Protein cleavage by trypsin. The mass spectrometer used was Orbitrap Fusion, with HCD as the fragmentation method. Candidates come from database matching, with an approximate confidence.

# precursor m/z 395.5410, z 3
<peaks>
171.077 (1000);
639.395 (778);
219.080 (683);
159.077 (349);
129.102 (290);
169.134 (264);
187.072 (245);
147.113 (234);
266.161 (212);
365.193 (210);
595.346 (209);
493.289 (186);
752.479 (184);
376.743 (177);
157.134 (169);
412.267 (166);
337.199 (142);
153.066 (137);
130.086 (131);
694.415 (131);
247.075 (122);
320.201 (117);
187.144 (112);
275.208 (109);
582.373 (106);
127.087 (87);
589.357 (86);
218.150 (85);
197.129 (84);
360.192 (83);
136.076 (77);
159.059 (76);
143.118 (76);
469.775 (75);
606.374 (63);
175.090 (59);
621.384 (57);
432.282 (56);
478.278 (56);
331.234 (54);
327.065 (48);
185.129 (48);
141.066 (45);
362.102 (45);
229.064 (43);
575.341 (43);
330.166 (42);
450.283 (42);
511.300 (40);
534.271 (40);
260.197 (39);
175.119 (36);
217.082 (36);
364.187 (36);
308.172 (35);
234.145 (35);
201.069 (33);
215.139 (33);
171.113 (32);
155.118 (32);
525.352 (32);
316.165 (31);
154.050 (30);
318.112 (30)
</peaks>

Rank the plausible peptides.
1. DMDALGGLHKK (almost certain, 99%)

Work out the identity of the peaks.
129.102 -> y1-H2O, 130.086 -> y1-NH3, 147.113 -> y1, 219.080 -> a2, 229.064 -> b2-H2O, 247.075 -> b2, 275.208 -> y2, 308.172 -> internal-GLH, 318.112 -> internal-MDA, 320.201 -> y6^2, 362.102 -> b3, 365.193 -> internal-GGLH, 376.743 -> y7^2, 412.267 -> y3, 469.775 -> y9^2, 525.352 -> y4, 582.373 -> y5, 639.395 -> y6, 752.479 -> y7

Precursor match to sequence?
The expected m/z is 395.5413, making the error -0.7 ppm.